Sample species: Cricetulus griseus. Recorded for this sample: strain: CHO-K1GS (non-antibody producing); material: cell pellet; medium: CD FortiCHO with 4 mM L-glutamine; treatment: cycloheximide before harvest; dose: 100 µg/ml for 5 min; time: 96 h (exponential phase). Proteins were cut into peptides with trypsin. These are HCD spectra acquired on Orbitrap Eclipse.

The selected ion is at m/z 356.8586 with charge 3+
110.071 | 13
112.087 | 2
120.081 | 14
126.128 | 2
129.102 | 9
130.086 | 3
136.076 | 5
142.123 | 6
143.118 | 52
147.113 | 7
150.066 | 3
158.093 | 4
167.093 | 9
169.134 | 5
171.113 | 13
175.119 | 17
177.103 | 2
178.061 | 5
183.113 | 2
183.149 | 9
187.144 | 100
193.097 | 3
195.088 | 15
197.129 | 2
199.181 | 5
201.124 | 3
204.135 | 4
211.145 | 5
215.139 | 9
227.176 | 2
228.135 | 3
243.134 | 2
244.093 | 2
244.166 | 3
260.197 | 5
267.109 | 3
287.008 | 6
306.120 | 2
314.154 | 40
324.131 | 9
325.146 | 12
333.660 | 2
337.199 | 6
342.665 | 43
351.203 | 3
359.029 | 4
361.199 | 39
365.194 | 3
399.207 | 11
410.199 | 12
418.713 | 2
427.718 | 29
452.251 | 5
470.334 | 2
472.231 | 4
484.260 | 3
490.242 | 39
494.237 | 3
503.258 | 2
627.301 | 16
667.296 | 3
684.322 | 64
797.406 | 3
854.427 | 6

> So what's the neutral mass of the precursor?
The m/z less the proton mass (1.00728), all multiplied by 3, is 1067.554 Da.

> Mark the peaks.
175.12: y1
361.20: y2
490.24: y3
627.30: y4
314.15: y4 2+
684.32: y5
342.67: y5 2+
797.41: y6
399.21: y6 2+
854.43: y7
427.72: y7 2+
484.26: y8 2+
215.14: b2
158.09: y1-NH3
472.23: y3-H2O
667.30: y5-NH3
333.66: y5-H2O 2+
418.71: y7-H2O 2+
197.13: b2-H2O
187.14: a2
244.17: a3
143.12: internal LG-CO
167.09: internal GH-CO
171.11: internal LG
195.09: internal GH
228.14: internal GLG
267.11: internal HE
306.12: internal GHE-H2O
324.13: internal GHE
365.19: internal GLGH
110.07: Imm-H
112.09: Imm-R-NH3

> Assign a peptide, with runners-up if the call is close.
TLGLGHEWR, firm, 99%